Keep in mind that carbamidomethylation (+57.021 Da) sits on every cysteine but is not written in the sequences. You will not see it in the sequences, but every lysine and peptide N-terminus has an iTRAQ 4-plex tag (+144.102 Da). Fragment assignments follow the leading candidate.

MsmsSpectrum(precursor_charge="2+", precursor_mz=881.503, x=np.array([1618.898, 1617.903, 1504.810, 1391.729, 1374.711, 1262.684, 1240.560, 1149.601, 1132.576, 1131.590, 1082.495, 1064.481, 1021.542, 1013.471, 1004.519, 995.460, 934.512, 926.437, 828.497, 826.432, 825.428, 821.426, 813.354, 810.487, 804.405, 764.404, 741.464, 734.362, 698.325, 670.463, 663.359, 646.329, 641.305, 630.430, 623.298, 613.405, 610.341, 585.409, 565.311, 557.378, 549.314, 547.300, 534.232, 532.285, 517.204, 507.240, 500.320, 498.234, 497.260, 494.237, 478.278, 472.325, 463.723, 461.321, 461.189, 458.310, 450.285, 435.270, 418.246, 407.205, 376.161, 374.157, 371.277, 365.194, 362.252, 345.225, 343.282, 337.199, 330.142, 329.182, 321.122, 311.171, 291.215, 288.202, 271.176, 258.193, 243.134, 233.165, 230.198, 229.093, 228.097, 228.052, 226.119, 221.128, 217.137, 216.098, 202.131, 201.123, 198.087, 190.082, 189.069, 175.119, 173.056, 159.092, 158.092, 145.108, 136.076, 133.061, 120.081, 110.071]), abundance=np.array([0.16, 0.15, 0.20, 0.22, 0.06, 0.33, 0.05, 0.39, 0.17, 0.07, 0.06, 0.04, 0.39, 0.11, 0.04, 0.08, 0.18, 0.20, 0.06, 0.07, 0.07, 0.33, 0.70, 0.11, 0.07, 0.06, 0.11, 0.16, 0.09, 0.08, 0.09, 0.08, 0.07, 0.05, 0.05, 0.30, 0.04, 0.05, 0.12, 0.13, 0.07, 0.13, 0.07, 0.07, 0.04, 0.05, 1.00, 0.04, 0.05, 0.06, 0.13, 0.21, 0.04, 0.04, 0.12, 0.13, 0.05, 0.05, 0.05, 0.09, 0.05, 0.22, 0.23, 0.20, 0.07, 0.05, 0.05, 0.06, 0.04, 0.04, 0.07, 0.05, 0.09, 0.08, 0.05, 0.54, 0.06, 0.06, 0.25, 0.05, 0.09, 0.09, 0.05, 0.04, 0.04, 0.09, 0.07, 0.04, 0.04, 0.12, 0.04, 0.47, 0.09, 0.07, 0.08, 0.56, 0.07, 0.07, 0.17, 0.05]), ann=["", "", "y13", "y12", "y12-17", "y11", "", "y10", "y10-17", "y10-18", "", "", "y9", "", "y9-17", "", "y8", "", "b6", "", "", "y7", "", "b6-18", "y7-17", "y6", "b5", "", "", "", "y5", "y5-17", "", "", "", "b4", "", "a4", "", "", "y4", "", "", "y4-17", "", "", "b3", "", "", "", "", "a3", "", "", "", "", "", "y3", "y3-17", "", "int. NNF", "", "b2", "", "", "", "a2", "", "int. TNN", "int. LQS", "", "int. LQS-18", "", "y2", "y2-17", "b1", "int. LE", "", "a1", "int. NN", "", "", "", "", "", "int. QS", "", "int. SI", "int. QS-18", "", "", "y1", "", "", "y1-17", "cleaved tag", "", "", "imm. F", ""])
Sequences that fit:
  LLELQSIGTNNFLR (confidence 0.99)
Mods: only the fixed ones; Elemental formula: C76[13C]3H132N21[15N]O23; Share of listed intensity explained: 59%; Bond coverage: 13 of 13; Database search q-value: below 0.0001; Protein: Mitochondrial proton/calcium exchanger protein (Letm1, Q9Z2I0); Residues: 331-344; Species: Mus musculus; Observed mass: 1760.991 Da; Stretches of unproven order: none

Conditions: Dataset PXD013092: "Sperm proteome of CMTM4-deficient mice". In terms of species, the sample is from Mus musculus. Sample details: material: sperm; itraq mix: Cmtm4 knockout and wild type. Protein digestion was performed with trypsin. Note that the instrument was Q Exactive.